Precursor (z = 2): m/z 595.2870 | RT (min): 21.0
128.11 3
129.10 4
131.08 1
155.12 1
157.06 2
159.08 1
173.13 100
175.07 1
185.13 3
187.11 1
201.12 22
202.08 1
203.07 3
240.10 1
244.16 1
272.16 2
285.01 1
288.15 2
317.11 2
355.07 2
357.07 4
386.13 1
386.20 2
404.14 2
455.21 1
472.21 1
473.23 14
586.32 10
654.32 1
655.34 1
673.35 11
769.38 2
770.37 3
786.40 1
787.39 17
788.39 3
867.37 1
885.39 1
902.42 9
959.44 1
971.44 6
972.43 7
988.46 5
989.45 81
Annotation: 173.13 is a2; 989.45 is y9; 201.12 is b2; 787.39 is y7; 473.23 is y4; 673.35 is y6; 586.32 is y5; 902.42 is y8; 972.43 is y9-NH3; 971.44 is y9-H2O; 770.37 is y7-NH3; 185.13 is y1; 203.07 is int. SD; 288.15 is b3; 272.16 is y2; 317.11 is int. SDN; 386.20 is y3; 769.38 is y7-H2O; 404.14 is int. SDNS; 202.08 is int. NS; 175.07 is int. SD-CO; 655.34 is y6-H2O; 187.11 is int. VS
Best match: TVSDNSLSNSR[Label:13C(6)15N(4)]
P(correct): 99%
Elemental formula: C39[13C]6H78N12[15N]4O21
Calculated mass: 1188.5610 Da
Mass error: -1.3 ppm
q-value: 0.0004
Species: Homo sapiens
Observed mass: 1188.559 Da
Order not shown by the fragments: T1-V2

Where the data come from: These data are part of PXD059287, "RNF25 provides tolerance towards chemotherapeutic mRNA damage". The sample derives from Homo sapiens. Digestion was done with trypsin. Peptides were fragmented with HCD and the spectra were recorded on Q Exactive Plus.